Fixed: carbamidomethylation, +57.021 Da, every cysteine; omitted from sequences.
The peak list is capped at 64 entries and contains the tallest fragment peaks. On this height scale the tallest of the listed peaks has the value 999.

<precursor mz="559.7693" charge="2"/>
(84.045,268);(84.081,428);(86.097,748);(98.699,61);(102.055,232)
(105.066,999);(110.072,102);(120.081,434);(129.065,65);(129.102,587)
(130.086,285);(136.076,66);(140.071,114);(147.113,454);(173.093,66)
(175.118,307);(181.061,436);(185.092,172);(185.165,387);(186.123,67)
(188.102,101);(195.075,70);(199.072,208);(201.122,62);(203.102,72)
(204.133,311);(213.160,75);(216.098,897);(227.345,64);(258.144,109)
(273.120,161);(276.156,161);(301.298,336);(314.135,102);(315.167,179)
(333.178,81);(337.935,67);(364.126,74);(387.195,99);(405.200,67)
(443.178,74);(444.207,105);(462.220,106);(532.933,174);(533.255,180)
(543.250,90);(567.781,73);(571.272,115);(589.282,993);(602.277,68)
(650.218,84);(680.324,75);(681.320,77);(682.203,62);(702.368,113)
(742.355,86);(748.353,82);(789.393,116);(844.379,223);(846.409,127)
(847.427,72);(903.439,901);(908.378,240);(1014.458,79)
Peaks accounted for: {"147.113": "y1 +K", "276.156": "y2 +E", "405.200": "y3 +E", "589.282": "y5 +PS", "702.368": "y6 +L", "789.393": "y7 +S", "846.409": "y8 +G", "903.439": "y9 +G", "216.098": "b2 +SQ", "273.120": "b3 +G", "129.102": "y1-H2O", "130.086": "y1-NH3", "258.144": "y2-H2O", "387.195": "y3-H2O", "571.272": "y5-H2O", "1014.458": "y10-NH3", "199.072": "b2-NH3", "188.102": "a2", "185.092": "internal-PS", "201.122": "internal-SL", "314.135": "internal-PSE", "315.167": "internal-GGSL", "443.178": "internal-PSEE", "84.045": "immonium E-H2O", "84.081": "immonium K-NH3", "86.097": "immonium L/I", "102.055": "immonium E"}
Leading candidate: SQGGSLPSEEK
Conf.: almost certain
Elemental formula: C45H75N13O20
Precursor mass error: -1.0 ppm
Cleavages seen: 8 of 10
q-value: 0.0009
Protein's organism: Homo sapiens
Precursor neutral mass: 1117.524 Da
Specificity: one end was not made by the enzyme
Residues whose order the peaks leave open: S1-Q2, P7-S8

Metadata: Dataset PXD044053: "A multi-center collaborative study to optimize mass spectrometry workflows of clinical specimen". Sample: Homo sapiens. Digest: trypsin. Ions fragmented via HCD.